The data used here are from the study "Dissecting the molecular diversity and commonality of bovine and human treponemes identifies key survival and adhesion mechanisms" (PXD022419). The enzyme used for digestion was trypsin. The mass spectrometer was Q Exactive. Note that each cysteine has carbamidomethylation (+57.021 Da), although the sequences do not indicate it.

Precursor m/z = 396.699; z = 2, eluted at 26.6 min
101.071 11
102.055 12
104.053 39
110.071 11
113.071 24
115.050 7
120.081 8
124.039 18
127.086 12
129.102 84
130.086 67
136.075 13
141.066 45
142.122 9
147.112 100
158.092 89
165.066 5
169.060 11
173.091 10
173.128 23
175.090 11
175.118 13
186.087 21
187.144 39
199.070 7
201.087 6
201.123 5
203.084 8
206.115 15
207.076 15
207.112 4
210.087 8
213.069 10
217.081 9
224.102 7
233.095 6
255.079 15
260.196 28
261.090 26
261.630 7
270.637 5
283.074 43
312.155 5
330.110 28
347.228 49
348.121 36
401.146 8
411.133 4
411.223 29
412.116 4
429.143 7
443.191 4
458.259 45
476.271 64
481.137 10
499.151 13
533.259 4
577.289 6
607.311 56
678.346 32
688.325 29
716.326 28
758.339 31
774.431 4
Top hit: NAMESIK
Conf.: 99%
Alternative assignments: -
PTMs: none
Monoisotopic mass: 791.3847 Da
Ions assigned: 102.06 = Imm-E, 104.05 = Imm-M, 129.10 = y(1)-H2O, 130.09 = y(1)-NH3, 147.11 = y(1), 158.09 = a(2), 169.06 = b(2)-NH3, 173.13 = internal SI-CO, 175.09 = internal AM-CO, 186.09 = b(2), 199.07 = internal ES-H2O, 201.12 = internal SI, 203.08 = internal AM, 217.08 = internal ES, 233.10 = internal ME-CO, 260.20 = y(2), 261.09 = internal ME, 330.11 = internal MES-H2O, 347.23 = y(3), 348.12 = internal MES, 429.14 = b(4)-NH3, 458.26 = y(4)-H2O, 476.27 = y(4), 607.31 = y(5), 678.35 = y(6)